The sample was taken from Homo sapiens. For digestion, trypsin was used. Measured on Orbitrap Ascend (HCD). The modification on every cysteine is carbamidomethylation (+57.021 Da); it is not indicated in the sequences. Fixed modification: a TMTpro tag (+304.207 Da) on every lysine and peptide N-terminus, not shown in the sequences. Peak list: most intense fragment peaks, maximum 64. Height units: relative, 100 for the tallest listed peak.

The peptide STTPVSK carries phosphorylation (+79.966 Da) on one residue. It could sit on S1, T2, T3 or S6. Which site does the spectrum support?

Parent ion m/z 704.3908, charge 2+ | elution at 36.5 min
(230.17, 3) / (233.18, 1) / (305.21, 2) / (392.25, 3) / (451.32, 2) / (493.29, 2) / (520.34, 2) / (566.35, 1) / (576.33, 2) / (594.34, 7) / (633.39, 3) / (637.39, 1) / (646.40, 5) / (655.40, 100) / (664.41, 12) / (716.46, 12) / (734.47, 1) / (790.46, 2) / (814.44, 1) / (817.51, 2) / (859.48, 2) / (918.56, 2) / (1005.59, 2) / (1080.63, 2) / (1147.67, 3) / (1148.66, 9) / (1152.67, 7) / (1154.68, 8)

Agreement with b3 at 594.34, b5 at 790.46 and y4 at 814.44 is found for S6 but not for T3. b2 at 493.29, b3 at 594.34 and b5 at 790.46 will fit S6 but will not fit T2. The modification must be on S6, not on S1, to fit b1 at 392.25, b2 at 493.29 and b3 at 594.34. S6 carries the modification: STTPVS[+79.9663]K.

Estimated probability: 99%
Ion assignments: y1 = 451.32, y4 = 814.44, b1 = 392.25, b2 = 493.29, b3 = 594.34, b5 = 790.46, y2-H3PO4 = 520.34, y4-H3PO4 = 716.46, y5-H3PO4 = 817.51, y6-H3PO4 = 918.56, b3-H2O = 576.33, b6-H3PO4 = 859.48, a3 = 566.35, precursor-H3PO4^2+ = 655.40, whole tag = 305.21